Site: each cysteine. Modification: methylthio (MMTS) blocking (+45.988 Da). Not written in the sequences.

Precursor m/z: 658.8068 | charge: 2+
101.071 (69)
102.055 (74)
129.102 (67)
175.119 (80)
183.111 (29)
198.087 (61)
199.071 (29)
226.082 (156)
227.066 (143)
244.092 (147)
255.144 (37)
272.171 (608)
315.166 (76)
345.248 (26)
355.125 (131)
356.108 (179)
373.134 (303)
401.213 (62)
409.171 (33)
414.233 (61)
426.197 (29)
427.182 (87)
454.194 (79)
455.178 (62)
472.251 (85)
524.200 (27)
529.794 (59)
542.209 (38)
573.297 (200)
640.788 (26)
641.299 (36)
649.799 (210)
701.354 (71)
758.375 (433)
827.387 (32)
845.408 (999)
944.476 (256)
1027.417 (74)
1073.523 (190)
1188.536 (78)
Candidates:
1) QDEVSGQTAEPR, 99%
PTMs: none; Chemical formula: C52H85N17O23; Explained intensity: 86%; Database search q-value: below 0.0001; Protein's organism: Saccharomyces cerevisiae; Measured neutral mass: 1315.599 Da; Stretches of unproven order: none
Peak assignments:
101.071 (69) (a1)
102.055 (74) (immonium E)
129.102 (67) (?)
175.119 (80) (y1)
183.111 (29) (?)
198.087 (61) (?)
199.071 (29) (?)
226.082 (156) (b2-H2O)
227.066 (143) (b2-NH3)
244.092 (147) (b2)
255.144 (37) (y2-NH3)
272.171 (608) (y2)
315.166 (76) (?)
345.248 (26) (?)
355.125 (131) (b3-H2O)
356.108 (179) (b3-NH3)
373.134 (303) (b3)
401.213 (62) (y3)
409.171 (33) (?)
414.233 (61) (?)
426.197 (29) (?)
427.182 (87) (?)
454.194 (79) (b4-H2O)
455.178 (62) (b4-NH3)
472.251 (85) (y4)
524.200 (27) (?)
529.794 (59) (?)
542.209 (38) (b5-NH3)
573.297 (200) (y5)
640.788 (26) (?)
641.299 (36) (?)
649.799 (210) (prec-H2O^2)
701.354 (71) (y6)
758.375 (433) (y7)
827.387 (32) (?)
845.408 (999) (y8)
944.476 (256) (y9)
1027.417 (74) (?)
1073.523 (190) (y10)
1188.536 (78) (y11)

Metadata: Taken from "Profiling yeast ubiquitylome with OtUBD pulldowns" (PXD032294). Sample from Saccharomyces cerevisiae. Conditions of this sample: material: whole cell lysate, affinity pulldown eluate; medium: YPD; time: mid-exponential phase. Protease for the digest: trypsin. Measurements were performed with Q Exactive as the instrument.